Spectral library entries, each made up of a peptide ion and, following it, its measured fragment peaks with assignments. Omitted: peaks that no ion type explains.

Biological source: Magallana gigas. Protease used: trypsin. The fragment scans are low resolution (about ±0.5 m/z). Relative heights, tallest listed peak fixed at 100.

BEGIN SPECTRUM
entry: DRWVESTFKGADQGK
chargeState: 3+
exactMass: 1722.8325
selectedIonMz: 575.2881
    Peak m/z          int        label
      314.17           14       y3-H2O
      332.23           24           y3
      518.14            7           y5
      519.78           39        y10++
      536.87           82       y14+++
      557.21           28           b4
      639.46           11        b11++
      686.28           27           b5
      696.98          100        b12++
      703.35           20           y7
      704.45            8       y7 M+1
      726.93            8        y13++
      773.37            7           b6
      874.39           10           b7
     1021.40           25           b8
     1022.45           12       b8 M+1
END SPECTRUM
Assignment confidence: 0.90

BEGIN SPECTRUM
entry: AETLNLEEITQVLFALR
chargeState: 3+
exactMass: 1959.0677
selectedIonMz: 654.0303
    Peak m/z          int        label
      288.37           14           y2
      359.37           23           y3
      506.33          100           y4
      507.29           18       y4 M+1
      529.45           12           b5
      557.95           12        b10++
      595.41           11        y10++
      601.43           25       y5-H2O
      613.09           17    b11-H2O++
      619.45           66           y5
      620.52           12       y5 M+1
      622.02           18        b11++
      642.51           27           b6
      671.48           71        b12++
      718.65           41           y6
      719.58           19       y6 M+1
      728.02           77        b13++
      771.64           19           b7
      773.78           11        y13++
      792.70           12    b14-H2O++
      801.64           36        b14++
      837.14           68        b15++
      846.56           13           y7
      893.31           48        b16++
     1013.52           11           b9
     1242.60           11          b11
END SPECTRUM
Assignment confidence: 0.99

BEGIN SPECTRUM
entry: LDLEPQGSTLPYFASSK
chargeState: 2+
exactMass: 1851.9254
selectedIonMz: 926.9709
    Peak m/z          int        label
      392.30            2           y4
      443.26            2           a4
      471.19            7           b4
      539.22            2           y5
      691.98          100        y13++
      696.32            3           b6
      753.42            3           b7
      756.50            4        y14++
      799.35           32           y7
      800.35           11       y7 M+1
      822.30            1       b8-H2O
      912.43            8           y8
      941.43            2           b9
     1013.39            6           y9
     1014.40            3       y9 M+1
     1036.46            6      b10-H2O
     1054.48           10          b10
     1055.45            5      b10 M+1
     1100.49            5          y10
     1101.46            3      y10 M+1
     1157.42           12          y11
     1158.49            7      y11 M+1
     1364.62            2      y13-H2O
     1382.61           40          y13
     1383.65           24      y13 M+1
     1532.71            2          b14
END SPECTRUM
Assignment confidence: 0.99

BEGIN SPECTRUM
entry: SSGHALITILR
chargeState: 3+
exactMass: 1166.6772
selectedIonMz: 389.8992
    Peak m/z          int        label
      157.16           29 y1-H2O or b2-H2O
      175.10           22     y1 or b2
      185.14           41         b4++
      251.71           37         y4++
      277.26           11         b6++
      288.29           40           y2
      308.37           17         y5++
      324.84           18     b7-H2O++
      333.80           41         b7++
      401.35           40           y3
      431.94           15     b9-H2O++
      488.47           19 b10-H2O++ or y9-H2O++
      497.44           40 y9++ or b10++
      502.34          100           y4
      503.31           13       y4 M+1
      540.91            9        y10++
      553.27           28           b6
      615.38           14           y5
      666.38           29           b7
END SPECTRUM
Assignment confidence: 0.99

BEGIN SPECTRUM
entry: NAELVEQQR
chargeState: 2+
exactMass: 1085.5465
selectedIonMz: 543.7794
    Peak m/z          int        label
      175.13           12           y1
      315.25           22           b3
      428.32           37           b4
      431.27           18           y3
      499.34           23           a5
      510.36           23       b5-NH3
      534.77          100 precursor-H2O++
      560.28           62           y4
      656.47           19           b6
      659.38           60           y5
      772.44           45           y6
      901.49           24           y7
END SPECTRUM
Assignment confidence: 0.99